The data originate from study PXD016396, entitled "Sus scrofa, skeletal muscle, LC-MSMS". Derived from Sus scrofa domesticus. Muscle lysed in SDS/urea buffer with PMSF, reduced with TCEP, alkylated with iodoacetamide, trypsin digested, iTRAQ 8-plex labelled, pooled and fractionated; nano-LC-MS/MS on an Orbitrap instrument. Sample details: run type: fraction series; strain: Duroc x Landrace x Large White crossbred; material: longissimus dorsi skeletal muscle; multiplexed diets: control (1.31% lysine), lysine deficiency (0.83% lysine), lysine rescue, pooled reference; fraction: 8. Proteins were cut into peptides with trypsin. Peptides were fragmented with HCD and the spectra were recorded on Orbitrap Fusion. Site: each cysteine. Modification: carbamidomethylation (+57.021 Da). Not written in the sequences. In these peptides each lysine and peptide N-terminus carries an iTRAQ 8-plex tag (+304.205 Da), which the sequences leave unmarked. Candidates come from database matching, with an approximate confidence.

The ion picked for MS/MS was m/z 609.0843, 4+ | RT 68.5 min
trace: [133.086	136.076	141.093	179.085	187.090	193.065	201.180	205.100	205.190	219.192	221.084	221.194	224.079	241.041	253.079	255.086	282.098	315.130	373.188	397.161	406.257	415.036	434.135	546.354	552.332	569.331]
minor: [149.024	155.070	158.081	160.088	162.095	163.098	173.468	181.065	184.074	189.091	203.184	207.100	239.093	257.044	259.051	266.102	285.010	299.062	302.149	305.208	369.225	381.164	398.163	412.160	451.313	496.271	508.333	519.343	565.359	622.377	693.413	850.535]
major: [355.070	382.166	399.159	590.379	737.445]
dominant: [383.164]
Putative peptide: TLAFLFTGAAGADAEAGGGK
Probability: 99%
Molecular formula: C95[13C]14H173N27[15N]2O33 | Explained intensity: 20% | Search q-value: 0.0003
Explained peaks: 737.45: b4, 590.38: b3, 850.54: b5, 622.38: y4, 451.31: y1, 565.36: y3, 693.41: y5, 508.33: y2, 519.34: b2, 305.21: tag ion, 406.26: b1